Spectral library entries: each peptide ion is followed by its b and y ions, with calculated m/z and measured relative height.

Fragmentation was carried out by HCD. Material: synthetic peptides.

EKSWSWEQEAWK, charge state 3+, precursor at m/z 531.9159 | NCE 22
147.11(19) = y1;
258.14(3) = b2;
267.14(1) = y4(2+);
309.65(1) = b5(2+);
331.17(20) = y5(2+);
333.19(19) = y2;
345.18(3) = b3;
395.69(15) = y6(2+);
402.69(8) = b6(2+);
404.23(28) = y3;
467.21(14) = b7(2+);
488.73(32) = y7(2+);
531.26(20) = b4;
532.25(47) = y8(2+);
533.27(51) = y4;
595.76(4) = b9(2+);
618.29(14) = b5;
625.29(3) = y9(2+);
631.28(3) = b10(2+);
661.33(100) = y5;
668.80(4) = y10(2+);
724.32(6) = b11(2+);
732.85(4) = y11(2+);
790.37(81) = y6;
804.37(12) = b6;
933.41(6) = b7;
976.45(11) = y7;
1061.47(1) = b8;
1063.48(3) = y8;
1261.55(2) = b10

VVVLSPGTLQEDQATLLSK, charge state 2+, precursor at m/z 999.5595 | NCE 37
147.11(6) = y1;
199.14(100) = b2;
234.14(21) = y2;
298.21(49) = b3;
347.23(11) = y3;
411.30(4) = b4;
460.31(7) = y4;
498.33(2) = b5;
561.36(8) = y5;
632.40(5) = y6;
750.90(4) = y14(2+);
760.46(6) = y7;
875.48(5) = y8;
1004.53(5) = y9;
1132.58(4) = y10;
1245.67(2) = y11;
1346.72(1) = y12;
1403.74(2) = y13;
1500.79(6) = y14;
1587.82(2) = y15

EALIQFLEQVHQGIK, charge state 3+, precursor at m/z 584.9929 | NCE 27
147.11(11) = y1;
201.09(21) = b2;
260.20(2) = y2;
291.67(2) = y5(2+);
314.17(17) = b3;
317.22(8) = y3;
405.24(2) = y7(2+);
427.26(2) = b4;
445.28(7) = y4;
469.76(13) = y8(2+);
526.30(25) = y9(2+);
555.31(1) = b5;
582.34(13) = y5;
599.83(85) = y10(2+);
654.85(45) = b11(2+);
663.86(100) = y11(2+);
681.40(8) = y6;
702.38(2) = b6;
720.40(46) = y12(2+);
747.39(2) = b13(2+);
776.95(21) = y13(2+);
809.46(8) = y7;
812.46(5) = y14(2+);
938.51(15) = y8;
1051.59(8) = y9;
1198.66(6) = y10

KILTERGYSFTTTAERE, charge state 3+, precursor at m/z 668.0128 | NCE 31
148.06(4) = y1;
242.19(7) = b2;
304.16(5) = y2;
355.27(3) = b3;
433.20(2) = y3;
481.28(2) = b8(2+);
504.24(7) = y4;
524.79(2) = b9(2+);
598.33(4) = b10(2+);
605.29(12) = y5;
648.85(4) = b11(2+);
699.37(2) = b12(2+);
706.34(13) = y6;
709.34(4) = y12(2+);
773.86(3) = y13(2+);
807.38(12) = y7;
824.38(23) = y14(2+);
880.93(100) = y15(2+);
937.47(45) = y16(2+);
954.45(3) = y8;
1041.48(2) = y9;
1048.58(1) = b9;
1195.65(1) = b10;
1261.57(2) = y11

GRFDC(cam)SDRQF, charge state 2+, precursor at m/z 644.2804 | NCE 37
166.09(22) = y1;
214.13(28) = b2;
294.14(3) = y2;
318.63(2) = b5(2+);
361.20(8) = b3;
450.25(68) = y3;
476.23(100) = b4;
497.71(50) = b8(2+);
561.74(12) = b9(2+);
565.27(9) = y4;
615.77(2) = y9(2+);
636.26(23) = b5;
652.30(23) = y5;
723.29(17) = b6;
812.34(83) = y6;
838.31(100) = b7;
927.36(60) = y7;
994.42(6) = b8;
1074.43(50) = y8

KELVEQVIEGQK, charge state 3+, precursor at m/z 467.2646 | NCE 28
147.11(5) = y1;
258.14(8) = b2;
275.17(2) = y2;
287.66(14) = y5(2+);
300.17(5) = b5(2+);
332.19(29) = y3;
337.20(2) = y6(2+);
364.20(8) = b6(2+);
371.23(10) = b3;
413.74(2) = b7(2+);
461.24(60) = y4;
470.30(30) = b4;
574.32(100) = y5;
599.34(30) = b5;
673.39(35) = y6;
727.40(51) = b6;
801.45(5) = y7;
826.47(25) = b7;
939.55(1) = b8

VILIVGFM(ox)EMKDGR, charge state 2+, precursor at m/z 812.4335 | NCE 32
175.12(30) = y1;
213.16(75) = b2;
232.14(30) = y2;
326.24(100) = b3;
439.33(27) = b4;
593.27(23) = y10(2+);
649.82(10) = y11(2+);
706.36(10) = y12(2+);
1029.45(11) = y8;
1086.47(58) = y9;
1185.54(51) = y10;
1298.62(12) = y11;
1392.73(8) = b12;
1411.71(6) = y12

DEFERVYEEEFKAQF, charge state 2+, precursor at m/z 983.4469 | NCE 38
166.09(17) = y1;
245.08(37) = b2;
294.14(13) = y2;
365.18(3) = y3;
392.15(15) = b3;
493.28(17) = y4;
521.19(9) = b4;
534.74(4) = b8(2+);
599.26(3) = b9(2+);
640.35(2) = y5;
677.29(32) = b5;
776.36(16) = b6;
836.88(30) = b13(2+);
939.42(18) = b7;
1068.46(42) = b8;
1197.51(56) = b9;
1326.55(100) = b10;
1473.62(36) = b11;
1601.71(16) = b12;
1672.75(2) = b13

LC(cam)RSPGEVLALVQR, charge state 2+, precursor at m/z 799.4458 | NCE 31
175.12(55) = y1;
274.12(19) = b2;
303.18(5) = y2;
402.25(13) = y3;
430.22(52) = b3;
450.22(16) = b8(2+);
506.77(13) = b9(2+);
515.33(12) = y4;
517.26(35) = b4;
541.32(11) = y10(2+);
542.28(35) = b10(2+);
586.37(14) = y5;
598.83(11) = b11(2+);
662.89(17) = y12(2+);
699.45(22) = y6;
742.90(8) = y13(2+);
798.52(45) = y7;
899.44(14) = b8;
984.58(16) = y9;
1012.52(15) = b9;
1081.64(100) = y10;
1083.56(28) = b10;
1168.67(100) = y11;
1196.65(23) = b11;
1295.71(18) = b12;
1423.77(22) = b13

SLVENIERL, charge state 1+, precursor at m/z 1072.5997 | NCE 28
201.12(8) = b2;
288.20(48) = y2;
429.23(6) = b4;
530.33(8) = y4;
543.28(10) = b5;
644.37(83) = y5;
656.36(23) = b6;
941.51(100) = b8

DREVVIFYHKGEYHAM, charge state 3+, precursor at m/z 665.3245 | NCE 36
150.06(100) = y1;
221.10(28) = y2;
272.14(6) = b2;
300.16(4) = b5(2+);
356.70(3) = b6(2+);
358.15(30) = y3;
401.18(5) = b3;
418.19(2) = y7(2+);
430.24(6) = b7(2+);
486.72(14) = y8(2+);
500.25(24) = b4;
511.77(2) = b8(2+);
521.22(9) = y4;
568.25(7) = y9(2+);
580.30(9) = b9(2+);
599.31(62) = b5;
644.35(22) = b10(2+);
672.86(8) = b11(2+);
698.33(3) = y11(2+);
707.28(22) = y6;
712.40(63) = b6;
737.38(11) = b12(2+);
818.91(8) = b13(2+);
835.38(20) = y7;
859.47(55) = b7;
887.44(11) = b14(2+);
972.44(9) = y8;
1022.53(39) = b8;
1159.59(5) = b9

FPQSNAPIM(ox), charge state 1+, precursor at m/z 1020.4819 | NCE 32
166.05(23) = y1;
245.13(9) = b2;
279.14(12) = y2;
373.19(12) = b3;
376.19(100) = y3;
447.23(30) = y4;
460.22(8) = b4;
561.27(2) = y5;
574.26(17) = b5;
645.30(52) = b6;
648.30(2) = y6;
742.35(3) = b7;
855.44(7) = b8;
873.41(5) = y8

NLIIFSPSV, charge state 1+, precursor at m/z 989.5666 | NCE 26
205.12(2) = y2;
228.13(27) = b2;
302.17(57) = y3;
341.22(100) = b3;
389.20(35) = y4;
454.30(54) = b4;
536.27(14) = y5;
601.37(27) = b5;
649.36(14) = y6;
688.40(46) = b6;
762.44(5) = y7;
785.46(2) = b7;
872.49(1) = b8